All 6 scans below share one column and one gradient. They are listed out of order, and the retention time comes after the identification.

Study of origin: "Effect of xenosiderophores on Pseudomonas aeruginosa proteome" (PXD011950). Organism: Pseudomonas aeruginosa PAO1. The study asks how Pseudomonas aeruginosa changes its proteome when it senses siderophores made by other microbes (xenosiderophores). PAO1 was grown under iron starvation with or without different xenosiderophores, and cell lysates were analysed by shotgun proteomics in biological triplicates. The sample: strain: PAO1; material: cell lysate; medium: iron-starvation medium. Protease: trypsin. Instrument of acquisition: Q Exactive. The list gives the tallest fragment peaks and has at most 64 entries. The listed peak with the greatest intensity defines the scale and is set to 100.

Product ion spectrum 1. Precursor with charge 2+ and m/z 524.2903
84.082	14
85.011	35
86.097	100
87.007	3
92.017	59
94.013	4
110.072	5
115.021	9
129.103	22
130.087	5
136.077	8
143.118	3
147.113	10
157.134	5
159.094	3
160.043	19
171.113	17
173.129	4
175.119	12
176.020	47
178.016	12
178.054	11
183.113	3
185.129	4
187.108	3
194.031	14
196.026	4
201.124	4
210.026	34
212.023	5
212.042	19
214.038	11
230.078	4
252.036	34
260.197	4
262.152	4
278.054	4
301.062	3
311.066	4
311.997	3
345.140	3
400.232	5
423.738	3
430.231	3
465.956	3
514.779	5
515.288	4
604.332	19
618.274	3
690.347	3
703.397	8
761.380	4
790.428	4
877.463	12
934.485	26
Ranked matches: {"LGSSVTNEIK": "99%"}
Annotated peaks: K-17 immonium (84.08), L/I immonium (86.10), y1-18 (129.10), y1-17 (130.09), a2 (143.12), y1 (147.11), b2 (171.11), y2 (260.20), TNE internal (345.14), y8-18^2 (430.23), precursor-18^2 (515.29), y5 (604.33), y6 (703.40), y7 (790.43), y8 (877.46), y9 (934.49)
Elution time: 55.4 minutes

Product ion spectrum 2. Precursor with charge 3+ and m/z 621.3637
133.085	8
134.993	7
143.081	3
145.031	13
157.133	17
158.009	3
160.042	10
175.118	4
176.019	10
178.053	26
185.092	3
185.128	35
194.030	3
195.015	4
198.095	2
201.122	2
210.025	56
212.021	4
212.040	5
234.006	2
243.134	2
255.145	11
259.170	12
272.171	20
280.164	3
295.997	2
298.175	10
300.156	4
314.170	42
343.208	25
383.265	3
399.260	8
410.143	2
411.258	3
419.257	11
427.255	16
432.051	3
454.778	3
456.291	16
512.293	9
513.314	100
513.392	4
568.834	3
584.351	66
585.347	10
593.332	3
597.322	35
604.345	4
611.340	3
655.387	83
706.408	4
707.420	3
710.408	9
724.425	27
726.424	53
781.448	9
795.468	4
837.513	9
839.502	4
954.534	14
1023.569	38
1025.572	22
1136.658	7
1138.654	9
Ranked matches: {"LAELPSLLADLAAAGLAPR": "99%"}
Annotated peaks: AA internal (143.08), a2 (157.13), y1 (175.12), PS internal (185.09), b2 (185.13), SL internal (201.12), EL internal (243.13), y2-17 (255.15), y2 (272.17), LPS-18 internal (280.16), LPS internal (298.18), LAD internal (300.16), b3 (314.17), y3 (343.21), a4 (399.26), LPSL internal (411.26), b4 (427.26), y4 (456.29), y5 (513.31), y6 (584.35), b6-18 (593.33), PSLLAD internal (597.32), b6 (611.34), y7 (655.39), b7-18 (706.41), b7 (724.43), y8 (726.42), b8 (837.51), y9 (839.50), y10 (954.53), b10 (1023.57), y11 (1025.57), b11 (1136.66), y12 (1138.65)
Elution time: 131.6 minutes

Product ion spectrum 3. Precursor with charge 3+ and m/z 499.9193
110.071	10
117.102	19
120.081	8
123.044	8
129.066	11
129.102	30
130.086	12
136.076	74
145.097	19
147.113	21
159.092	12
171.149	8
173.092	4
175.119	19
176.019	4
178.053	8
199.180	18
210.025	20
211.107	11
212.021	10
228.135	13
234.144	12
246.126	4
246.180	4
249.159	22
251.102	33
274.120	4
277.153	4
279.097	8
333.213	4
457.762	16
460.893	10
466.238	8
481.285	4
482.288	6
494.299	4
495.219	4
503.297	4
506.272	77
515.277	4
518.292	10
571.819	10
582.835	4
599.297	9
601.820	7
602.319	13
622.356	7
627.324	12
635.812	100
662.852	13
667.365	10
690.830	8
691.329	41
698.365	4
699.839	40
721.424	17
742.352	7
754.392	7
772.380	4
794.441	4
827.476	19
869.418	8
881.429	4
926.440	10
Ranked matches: {"VQGSDLREFGYAR": "99%"}
Annotated peaks: F immonium (120.08), Y immonium (136.08), y1 (175.12), b2-17 (211.11), b2 (228.14), y4 (466.24), y8^2 (506.27), y11^2 (635.81), y12-18^2 (690.83), y12-17^2 (691.33), y12^2 (699.84), y6 (742.35), y7-17 (881.43)
Elution time: 79.0 minutes

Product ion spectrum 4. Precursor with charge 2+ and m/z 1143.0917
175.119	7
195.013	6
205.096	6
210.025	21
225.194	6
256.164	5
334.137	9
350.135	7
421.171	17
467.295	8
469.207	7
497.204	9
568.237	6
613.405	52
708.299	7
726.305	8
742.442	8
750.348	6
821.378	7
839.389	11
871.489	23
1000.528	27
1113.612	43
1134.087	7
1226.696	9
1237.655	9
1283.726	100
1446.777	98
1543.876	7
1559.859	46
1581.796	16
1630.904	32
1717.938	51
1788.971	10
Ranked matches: {"FGEYASALYGILEEEPKAGLK": "99%"}
Annotated peaks: b2 (205.10), b3 (334.14), GEY internal (350.14), GEYA internal (421.17), PKAGL internal (467.30), a4 (469.21), b4 (497.20), b5 (568.24), y6 (613.41), b7-18 (708.30), b7 (726.31), y7 (742.44), b8-18 (821.38), b8 (839.39), y8 (871.49), y9 (1000.53), y10 (1113.61), precursor-18^2 (1134.09), y11 (1226.70), y12 (1283.73), y13 (1446.78), y14 (1559.86), y15 (1630.90), y16 (1717.94), y17 (1788.97)
Elution time: 123.9 minutes

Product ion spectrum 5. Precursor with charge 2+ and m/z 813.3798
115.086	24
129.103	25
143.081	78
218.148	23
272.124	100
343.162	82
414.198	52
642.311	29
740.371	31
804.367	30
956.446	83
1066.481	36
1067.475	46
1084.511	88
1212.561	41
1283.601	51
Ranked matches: {"AAEAAQQTDHEGQAAK": "99%"}
Annotated peaks: a2 (115.09), y1-18 (129.10), b2 (143.08), y2 (218.15), b3 (272.12), b4 (343.16), b5 (414.20), y12^2 (642.31), y7 (740.37), precursor-18^2 (804.37), y9 (956.45), y10-18 (1066.48), y10-17 (1067.48), y10 (1084.51), y11 (1212.56), y12 (1283.60)
Elution time: 20.0 minutes

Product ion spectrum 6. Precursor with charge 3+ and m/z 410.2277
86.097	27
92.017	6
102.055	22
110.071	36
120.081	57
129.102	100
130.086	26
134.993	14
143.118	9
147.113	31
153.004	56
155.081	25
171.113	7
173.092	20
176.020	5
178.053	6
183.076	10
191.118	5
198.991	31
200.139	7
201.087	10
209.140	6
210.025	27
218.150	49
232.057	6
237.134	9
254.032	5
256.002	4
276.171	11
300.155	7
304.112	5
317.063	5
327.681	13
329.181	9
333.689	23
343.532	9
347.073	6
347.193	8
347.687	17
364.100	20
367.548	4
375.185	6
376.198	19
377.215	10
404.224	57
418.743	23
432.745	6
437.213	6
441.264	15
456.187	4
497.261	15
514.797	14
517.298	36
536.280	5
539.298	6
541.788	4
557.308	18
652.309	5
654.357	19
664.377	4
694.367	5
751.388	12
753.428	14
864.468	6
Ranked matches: {"EAFKVHGIEAK": "99%"}
Annotated peaks: L/I immonium (86.10), a1 (102.06), H immonium (110.07), F immonium (120.08), y1-18 (129.10), y1-17 (130.09), GI-28 internal (143.12), y1 (147.11), GI internal (171.11), a2 (173.09), b2-18 (183.08), y2-18 (200.14), b2 (201.09), VH-28 internal (209.14), y2 (218.15), VH internal (237.13), FK internal (276.17), GIE internal (300.16), y6^2 (327.68), y3-18 (329.18), y9^3 (343.53), y3 (347.19), b6-18^2 (347.69), b7-18^2 (376.20), y7^2 (377.22), precursor-18^3 (404.22), HGIE internal (437.21), y8^2 (441.26), b9-18^2 (497.26), y9^2 (514.80), y5 (517.30), b10^2 (541.79), b5-18 (557.31), y6 (654.36), b6-18 (694.37), b7-18 (751.39), y7 (753.43), b8-18 (864.47)
Elution time: 76.9 minutes